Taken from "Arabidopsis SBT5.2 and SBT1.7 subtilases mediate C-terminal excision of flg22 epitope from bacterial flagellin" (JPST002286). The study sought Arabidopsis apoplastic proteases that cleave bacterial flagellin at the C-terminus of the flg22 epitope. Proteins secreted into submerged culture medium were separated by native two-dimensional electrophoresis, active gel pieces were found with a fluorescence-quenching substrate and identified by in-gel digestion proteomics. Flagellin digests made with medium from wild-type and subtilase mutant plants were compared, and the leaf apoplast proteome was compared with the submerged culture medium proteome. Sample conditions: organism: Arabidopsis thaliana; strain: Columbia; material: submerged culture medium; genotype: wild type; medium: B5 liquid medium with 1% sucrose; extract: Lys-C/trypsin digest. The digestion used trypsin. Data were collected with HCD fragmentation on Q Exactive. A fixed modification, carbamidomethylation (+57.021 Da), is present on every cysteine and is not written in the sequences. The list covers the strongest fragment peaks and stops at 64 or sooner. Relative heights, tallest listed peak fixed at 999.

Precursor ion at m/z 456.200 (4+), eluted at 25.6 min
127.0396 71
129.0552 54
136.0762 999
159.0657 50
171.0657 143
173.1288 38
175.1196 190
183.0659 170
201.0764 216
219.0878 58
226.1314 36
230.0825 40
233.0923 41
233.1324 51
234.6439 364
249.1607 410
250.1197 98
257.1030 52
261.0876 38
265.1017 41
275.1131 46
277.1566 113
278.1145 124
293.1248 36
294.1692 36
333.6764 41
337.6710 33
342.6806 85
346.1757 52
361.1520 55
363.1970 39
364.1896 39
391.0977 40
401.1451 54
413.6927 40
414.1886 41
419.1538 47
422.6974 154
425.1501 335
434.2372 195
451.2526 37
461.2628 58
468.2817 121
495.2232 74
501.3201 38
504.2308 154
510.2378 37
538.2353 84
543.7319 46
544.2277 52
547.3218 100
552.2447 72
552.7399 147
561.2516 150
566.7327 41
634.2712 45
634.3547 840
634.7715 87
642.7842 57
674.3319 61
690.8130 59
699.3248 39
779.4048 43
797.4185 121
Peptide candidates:
1. NYM(+15.99)IYNYCTDHRR: 99%
Mods: oxidation on M3; Calculated monoisotopic mass: 1820.7723 Da; Bond coverage: 9 of 12; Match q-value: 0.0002; From protein: Xyloglucan endotransglucosylase/hydrolase protein 24 (XTH24, P24806)
Explained peaks:
* 175.12 = y1
* 468.28 = y3
* 234.64 = y3++
* 342.68 = y5++
* 422.70 = y6++
* 504.23 = y7++
* 561.25 = y8++
* 642.78 = y9++
* 699.32 = y10++
* 278.11 = b2
* 425.15 = b3
* 538.24 = b4
* 451.25 = y3-NH3
* 226.13 = y3-NH3++
* 333.68 = y5-H2O++
* 413.69 = y6-H2O++
* 414.19 = y6-NH3++
* 495.22 = y7-H2O++
* 552.24 = y8-H2O++
* 552.74 = y8-NH3++
* 634.27 = y9-NH3++
* 690.81 = y10-NH3++
* 261.09 = b2-NH3
* 361.15 = b3-CH4SO
* 250.12 = a2
* 510.24 = a4
* 249.16 = IY-CO internal
* 277.16 = IY internal
* 294.17 = HR internal
* 136.08 = imm. Y